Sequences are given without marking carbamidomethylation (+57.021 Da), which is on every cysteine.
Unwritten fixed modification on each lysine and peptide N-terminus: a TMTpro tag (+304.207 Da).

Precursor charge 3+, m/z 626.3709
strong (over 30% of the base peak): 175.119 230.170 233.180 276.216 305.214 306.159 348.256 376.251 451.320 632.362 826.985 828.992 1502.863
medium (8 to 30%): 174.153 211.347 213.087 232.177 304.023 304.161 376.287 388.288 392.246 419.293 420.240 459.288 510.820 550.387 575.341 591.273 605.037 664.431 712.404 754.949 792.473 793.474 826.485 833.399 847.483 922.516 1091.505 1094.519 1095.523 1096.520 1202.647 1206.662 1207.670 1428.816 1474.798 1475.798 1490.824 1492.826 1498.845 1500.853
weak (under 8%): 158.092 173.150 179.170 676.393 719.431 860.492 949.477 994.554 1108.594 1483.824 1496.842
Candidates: {"AM[+15.9949]KEENVK": "99%"}
PTMs: oxidation on M2 | Cleavages seen: 6 of 7 | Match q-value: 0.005 | From protein: Carbamoyl-phosphate synthase [ammonia], mitochondrial (Cps1, P07756) | Protein positions: 451-458
Explained peaks:
m/z 305.214: whole tag
m/z 348.256: a1
m/z 376.251: b1
m/z 451.320: y1
m/z 459.288: b2-CH4SO
m/z 550.387: y2
m/z 605.037: prec-CH4SO+++
m/z 664.431: y3
m/z 793.474: y4
m/z 922.516: y5

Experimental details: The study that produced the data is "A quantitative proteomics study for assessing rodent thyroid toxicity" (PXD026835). This sample is of Rattus norvegicus origin. Experimental condition: strain: Wistar (RjHan:WI), male; material: liver; fraction: 2. The peptides result from digestion with trypsin. The instrument was Q Exactive HF, and the fragmentation method was HCD.